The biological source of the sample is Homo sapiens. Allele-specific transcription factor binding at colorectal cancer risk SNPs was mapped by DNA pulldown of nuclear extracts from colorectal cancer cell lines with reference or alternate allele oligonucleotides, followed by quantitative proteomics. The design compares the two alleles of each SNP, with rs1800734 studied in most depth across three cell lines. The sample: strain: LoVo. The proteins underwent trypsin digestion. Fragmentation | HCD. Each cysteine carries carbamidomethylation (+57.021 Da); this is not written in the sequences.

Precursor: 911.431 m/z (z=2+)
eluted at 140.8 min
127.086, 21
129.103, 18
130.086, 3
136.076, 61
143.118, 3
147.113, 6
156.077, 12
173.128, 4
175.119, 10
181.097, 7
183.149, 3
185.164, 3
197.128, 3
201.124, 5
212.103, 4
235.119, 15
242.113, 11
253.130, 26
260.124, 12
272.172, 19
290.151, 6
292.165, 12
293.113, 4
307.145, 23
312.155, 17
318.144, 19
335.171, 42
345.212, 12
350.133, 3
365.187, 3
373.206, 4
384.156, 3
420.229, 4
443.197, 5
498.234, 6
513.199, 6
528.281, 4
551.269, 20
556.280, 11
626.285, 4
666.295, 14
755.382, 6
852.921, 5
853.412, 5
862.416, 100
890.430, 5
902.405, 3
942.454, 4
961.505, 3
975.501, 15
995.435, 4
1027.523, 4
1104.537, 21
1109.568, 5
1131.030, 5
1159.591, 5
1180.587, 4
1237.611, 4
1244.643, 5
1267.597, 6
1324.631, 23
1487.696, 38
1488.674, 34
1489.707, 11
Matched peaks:
| m/z | ion |
|---|---|
| 147.113 | y1 |
| 307.145 | y2 |
| 420.229 | y3 |
| 551.269 | y4 |
| 666.295 | y5 |
| 862.416 | y7 |
| 975.501 | y8 |
| 1104.537 | y9 |
| 1267.597 | y10 |
| 1324.631 | y11 |
| 1487.696 | y12 |
| 335.171 | b2 |
| 498.234 | b3 |
| 129.103 | y1-H2O |
| 130.086 | y1-NH3 |
| 318.144 | b2-NH3 |
| 197.128 | internal PV |
| 292.165 | internal KY |
| 293.113 | internal YE |
| 312.155 | internal PVD |
| 350.133 | internal GYE |
| 384.156 | internal YGY |
| 443.197 | internal PVDM |
| 513.199 | internal YGYE |
| 556.280 | internal PVDML |
| 136.076 | imm Y |
Ranking: {"(carb)-YKYGYEIPVDMLCK": "good, 95%"}
Chemical formula: C83H124N18O24S2
Explained intensity: 62%
Protein match: Proteasome subunit alpha type-6 (PSMA6, P60900)
Organism: Homo sapiens
Neutral mass: 1820.847 Da
Order not fixed by the main ion series: Y1-K2, P8-V9